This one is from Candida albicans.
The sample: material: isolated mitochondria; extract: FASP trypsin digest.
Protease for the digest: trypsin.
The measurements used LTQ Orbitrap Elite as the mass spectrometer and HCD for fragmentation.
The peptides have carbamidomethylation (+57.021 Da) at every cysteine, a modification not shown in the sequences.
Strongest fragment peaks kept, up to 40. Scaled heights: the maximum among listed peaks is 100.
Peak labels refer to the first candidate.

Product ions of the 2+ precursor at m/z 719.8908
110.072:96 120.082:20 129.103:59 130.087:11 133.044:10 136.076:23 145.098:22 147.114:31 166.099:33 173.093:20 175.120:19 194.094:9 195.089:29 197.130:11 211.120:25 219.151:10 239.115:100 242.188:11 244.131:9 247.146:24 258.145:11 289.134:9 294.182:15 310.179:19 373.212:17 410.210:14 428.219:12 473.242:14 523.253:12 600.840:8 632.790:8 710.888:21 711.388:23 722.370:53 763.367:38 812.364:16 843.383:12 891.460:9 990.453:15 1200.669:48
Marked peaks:
147.114,y1 +K
763.367,y6
891.460,y7 +K
1200.669,y10 +PVL
600.840,y10++
239.115,b2 +HT
129.103,y1-H2O
130.087,y1-NH3
258.145,y2-NH3
211.120,a2
710.888,prec-H2O++
197.130,int. PV
242.188,int. LK
110.072,Imm-H
120.082,Imm-F
711.388,prec-H2O++ iso1
Peptide call: HTPVLKPDEFQK, 0.90
Chemical formula: C66H103N17O19; Error: +3.8 ppm; Backbone bonds with an ion: 4 of 11; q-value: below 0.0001; Protein's organism: Candida albicans